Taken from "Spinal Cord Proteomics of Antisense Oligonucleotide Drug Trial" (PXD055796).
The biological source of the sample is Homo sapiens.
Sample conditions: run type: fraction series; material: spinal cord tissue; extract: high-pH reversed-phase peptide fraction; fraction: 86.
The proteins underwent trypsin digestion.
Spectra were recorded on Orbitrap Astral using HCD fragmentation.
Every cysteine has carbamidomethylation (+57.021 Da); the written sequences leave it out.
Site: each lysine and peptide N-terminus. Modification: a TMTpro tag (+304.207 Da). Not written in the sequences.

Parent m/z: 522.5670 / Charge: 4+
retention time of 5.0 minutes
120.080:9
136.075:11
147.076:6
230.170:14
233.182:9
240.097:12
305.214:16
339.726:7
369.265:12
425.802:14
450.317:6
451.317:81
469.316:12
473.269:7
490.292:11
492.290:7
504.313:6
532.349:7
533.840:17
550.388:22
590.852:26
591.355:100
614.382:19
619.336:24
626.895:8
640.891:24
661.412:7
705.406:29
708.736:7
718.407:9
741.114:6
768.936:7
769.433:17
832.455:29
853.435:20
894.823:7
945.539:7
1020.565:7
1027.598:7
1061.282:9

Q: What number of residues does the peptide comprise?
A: Peptide length = 10 residues.

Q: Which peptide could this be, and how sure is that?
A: KLSEDVEQVK - high

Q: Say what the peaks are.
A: cleaved tag = 305.214 | y3²⁺ = 339.726 | b1²⁺ = 369.265 | b2²⁺ = 425.802 | y1 = 451.317 | b3²⁺ = 469.316 | b4²⁺ = 533.840 | y2 = 550.388 | b5²⁺ = 591.355 | y8²⁺ = 619.336 | b6²⁺ = 640.891 | y3-NH3 = 661.412 | b7²⁺ = 705.406 | b8²⁺ = 769.433